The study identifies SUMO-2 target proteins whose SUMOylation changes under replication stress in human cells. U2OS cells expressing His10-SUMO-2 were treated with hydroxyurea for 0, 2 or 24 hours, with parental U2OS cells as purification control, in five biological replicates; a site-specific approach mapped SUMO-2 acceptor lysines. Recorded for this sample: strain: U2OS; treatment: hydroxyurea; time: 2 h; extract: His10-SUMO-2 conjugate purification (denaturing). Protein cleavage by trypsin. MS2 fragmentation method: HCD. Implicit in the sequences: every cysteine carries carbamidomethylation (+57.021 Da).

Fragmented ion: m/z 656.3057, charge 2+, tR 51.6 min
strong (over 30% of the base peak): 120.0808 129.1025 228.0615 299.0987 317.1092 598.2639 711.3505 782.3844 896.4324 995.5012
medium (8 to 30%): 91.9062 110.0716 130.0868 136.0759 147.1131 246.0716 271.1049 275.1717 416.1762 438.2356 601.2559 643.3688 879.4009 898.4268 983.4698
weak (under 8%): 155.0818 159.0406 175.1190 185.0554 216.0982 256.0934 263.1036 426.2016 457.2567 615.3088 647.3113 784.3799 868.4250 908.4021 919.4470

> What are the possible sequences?
1. (+43.01)-DSAVNAICYGAK	secure, 99%

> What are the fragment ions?
129.1025 (y1-18), 130.0868 (y1-17), 136.0759 (imm. Y), 147.1131 (y1), 159.0406 (b1), 228.0615 (b2-18), 246.0716 (b2), 275.1717 (y3), 299.0987 (b3-18), 317.1092 (b3), 416.1762 (b4), 438.2356 (y4), 598.2639 (y5), 601.2559 (b6), 711.3505 (y6), 782.3844 (y7), 879.4009 (y8-17), 896.4324 (y8), 995.5012 (y9)

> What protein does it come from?
H/ACA ribonucleoprotein complex subunit DKC1 (DKC1, O60832), residues 303 to 314.

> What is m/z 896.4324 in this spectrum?
At m/z 896.4324: y8, corresponding to the last 8 residues (NAICYGAK), charge 1+.

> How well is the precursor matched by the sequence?
The computed m/z is 656.3035; the error is therefore +3.3 ppm.

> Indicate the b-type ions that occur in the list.
b1, b2, b3, b4 and b6.